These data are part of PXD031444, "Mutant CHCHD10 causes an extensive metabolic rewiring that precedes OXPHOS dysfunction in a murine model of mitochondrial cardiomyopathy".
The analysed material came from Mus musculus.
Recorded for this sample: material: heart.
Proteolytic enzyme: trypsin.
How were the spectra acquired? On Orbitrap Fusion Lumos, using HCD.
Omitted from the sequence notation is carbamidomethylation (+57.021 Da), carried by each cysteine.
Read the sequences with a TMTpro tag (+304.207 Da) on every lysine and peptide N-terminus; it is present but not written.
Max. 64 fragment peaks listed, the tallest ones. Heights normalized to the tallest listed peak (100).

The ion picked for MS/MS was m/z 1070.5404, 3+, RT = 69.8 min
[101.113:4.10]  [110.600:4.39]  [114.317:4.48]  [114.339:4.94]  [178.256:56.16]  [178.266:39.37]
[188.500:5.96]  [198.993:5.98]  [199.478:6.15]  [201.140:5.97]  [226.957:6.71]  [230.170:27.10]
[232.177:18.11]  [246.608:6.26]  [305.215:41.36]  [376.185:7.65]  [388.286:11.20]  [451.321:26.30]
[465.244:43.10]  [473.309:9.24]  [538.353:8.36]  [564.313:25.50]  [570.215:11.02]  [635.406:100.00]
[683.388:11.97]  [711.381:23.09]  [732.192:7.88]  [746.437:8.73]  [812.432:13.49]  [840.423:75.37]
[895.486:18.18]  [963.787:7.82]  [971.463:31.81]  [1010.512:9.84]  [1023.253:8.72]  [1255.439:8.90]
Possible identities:
#1 CVFEMPNENDKLNDMEPSK: confident, 99%
Mods: only the fixed ones; Molecular formula: C119[13C]21H224N28[15N]6O44S3; Monoisotopic mass: 3208.6024 Da; Error: -1.0 ppm; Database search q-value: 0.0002; Organism: Mus musculus; Residues whose order the peaks leave open: P6-N13, M15-E16
Fragment ions:
[101.113:4.10][none]  [110.600:4.39][none]  [114.317:4.48][none]  [114.339:4.94][none]  [178.256:56.16][none]  [178.266:39.37][none]
[188.500:5.96][none]  [198.993:5.98][none]  [199.478:6.15][none]  [201.140:5.97][none]  [226.957:6.71][none]  [230.170:27.10][none]
[232.177:18.11][none]  [246.608:6.26][none]  [305.215:41.36][cleaved tag]  [376.185:7.65][internal VFE]  [388.286:11.20][none]  [451.321:26.30][y1]
[465.244:43.10][b1]  [473.309:9.24][none]  [538.353:8.36][y2]  [564.313:25.50][b2]  [570.215:11.02][internal PNEND]  [635.406:100.00][y3]
[683.388:11.97][a3]  [711.381:23.09][b3]  [732.192:7.88][none]  [746.437:8.73][y4-H2O]  [812.432:13.49][a4]  [840.423:75.37][b4]
[895.486:18.18][y5]  [963.787:7.82][none]  [971.463:31.81][b5]  [1010.512:9.84][y6]  [1023.253:8.72][none]  [1255.439:8.90][none]